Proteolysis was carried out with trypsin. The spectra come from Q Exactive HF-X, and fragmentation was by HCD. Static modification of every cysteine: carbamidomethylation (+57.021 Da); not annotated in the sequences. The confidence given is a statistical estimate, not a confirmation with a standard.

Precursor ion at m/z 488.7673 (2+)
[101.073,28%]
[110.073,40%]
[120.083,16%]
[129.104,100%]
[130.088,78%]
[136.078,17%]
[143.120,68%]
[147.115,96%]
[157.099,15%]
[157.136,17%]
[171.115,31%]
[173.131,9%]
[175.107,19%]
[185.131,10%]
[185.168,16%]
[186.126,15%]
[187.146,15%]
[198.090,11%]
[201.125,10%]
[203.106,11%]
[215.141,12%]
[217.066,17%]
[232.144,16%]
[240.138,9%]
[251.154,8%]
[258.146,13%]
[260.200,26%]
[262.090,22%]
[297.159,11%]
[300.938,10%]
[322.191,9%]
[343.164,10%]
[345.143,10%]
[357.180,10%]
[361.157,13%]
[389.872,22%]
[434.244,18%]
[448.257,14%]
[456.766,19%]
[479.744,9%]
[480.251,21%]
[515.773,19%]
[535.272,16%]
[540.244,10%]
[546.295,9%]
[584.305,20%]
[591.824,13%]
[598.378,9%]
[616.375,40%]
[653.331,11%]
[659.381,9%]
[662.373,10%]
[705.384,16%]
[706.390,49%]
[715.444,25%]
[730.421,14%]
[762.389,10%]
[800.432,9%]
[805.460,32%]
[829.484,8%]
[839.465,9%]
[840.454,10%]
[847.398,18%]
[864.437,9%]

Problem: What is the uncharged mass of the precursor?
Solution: 975.520 Da = 2 × (m/z − 1.00728).

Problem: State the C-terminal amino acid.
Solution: The residue is lysine (K).

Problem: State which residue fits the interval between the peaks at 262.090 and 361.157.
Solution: The observed gap, 99.067, agrees with the residue mass of valine (V), 99.068.

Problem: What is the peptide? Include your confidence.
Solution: M[Oxidation]NVENIIK
Confidence in the match: very strong, 99%

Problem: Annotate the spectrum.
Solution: 129.104 -> y1-H2O; 130.088 -> y1-NH3; 147.115 -> y1; 198.090 -> b2-CH4SO; 260.200 -> y2; 262.090 -> b2; 297.159 -> b3-CH4SO; 343.164 -> int. NVE; 357.180 -> int. ENI; 361.157 -> b3; 456.766 -> precursor-CH4SO 2+; 480.251 -> precursor-NH3 2+; 540.244 -> b5-CH4SO; 616.375 -> y5; 653.331 -> b6-CH4SO; 715.444 -> y6; 829.484 -> y7

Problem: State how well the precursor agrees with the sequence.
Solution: The theoretical m/z is 488.7602, which gives an error of +14.5 ppm.

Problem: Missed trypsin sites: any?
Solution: It has none.

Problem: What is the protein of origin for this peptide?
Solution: phosphoenolpyruvate--glycerone phosphotransferase (dhaL, A0AAW9K7H3, Carnobacterium maltaromaticum), residues 1 to 8.

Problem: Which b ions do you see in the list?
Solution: b2 and b3.